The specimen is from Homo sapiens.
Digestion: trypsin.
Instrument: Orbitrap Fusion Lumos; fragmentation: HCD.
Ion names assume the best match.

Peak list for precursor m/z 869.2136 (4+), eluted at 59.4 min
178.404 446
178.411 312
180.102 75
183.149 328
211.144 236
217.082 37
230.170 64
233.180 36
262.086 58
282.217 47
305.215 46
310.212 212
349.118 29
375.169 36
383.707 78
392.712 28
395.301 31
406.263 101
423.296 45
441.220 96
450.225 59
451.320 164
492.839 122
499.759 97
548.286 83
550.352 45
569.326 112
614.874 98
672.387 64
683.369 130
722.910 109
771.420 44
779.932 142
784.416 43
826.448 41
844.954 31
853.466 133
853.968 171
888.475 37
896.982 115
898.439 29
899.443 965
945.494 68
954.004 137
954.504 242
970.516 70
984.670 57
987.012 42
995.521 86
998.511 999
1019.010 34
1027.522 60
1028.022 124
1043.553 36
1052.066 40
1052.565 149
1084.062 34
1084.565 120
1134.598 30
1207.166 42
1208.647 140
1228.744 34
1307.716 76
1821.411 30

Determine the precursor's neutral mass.
3472.825 Da [(m/z − 1.00728) × 4].

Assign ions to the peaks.
451.320 is y1 | 984.670 is y3 | 492.839 is y3 2+ | 550.352 is y4 2+ | 1228.744 is y5 | 614.874 is y5 2+ | 672.387 is y6 2+ | 722.910 is y7 2+ | 779.932 is y8 2+ | 853.466 is y9 2+ | 896.982 is y10 2+ | 954.004 is y11 2+ | 1027.522 is y12 2+ | 1084.062 is y13 2+ | 406.263 is b1 | 569.326 is b2 | 683.369 is b3 | 784.416 is b4 | 899.443 is b5 | 998.511 is b6 | 1208.647 is b8 | 1307.716 is b9 | 771.420 is y8-NH3 2+ | 844.954 is y9-NH3 2+ | 888.475 is y10-NH3 2+ | 945.494 is y11-NH3 2+ | 995.521 is y12-CH4SO 2+ | 1019.010 is y12-NH3 2+ | 1052.066 is y13-CH4SO 2+ | 970.516 is a6 | 183.149 is internal PL-CO | 211.144 is internal PL | 217.082 is internal TD | 262.086 is internal M(+15.99)N | 310.212 is internal VPL | 349.118 is internal M(+15.99)NS | 375.169 is internal LM(+15.99)N | 423.296 is internal PLVL | 305.215 is intact tag | 853.968 is y9 2+ isotope | 954.504 is y11 2+ isotope | 1028.022 is y12 2+ isotope

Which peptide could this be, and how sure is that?
(+304.21)-TYNTDVPLVLM(+15.99)NSFNTDEDTK(+304.21)K(+304.21) - very high, 99%

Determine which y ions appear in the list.
y1, y3, y4, y5, y6, y7, y8, y9, y10, y11, y12 and y13.

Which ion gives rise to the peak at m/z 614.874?
m/z 614.874: y5 2+, the last 5 residues (EDTKK), charge 2+.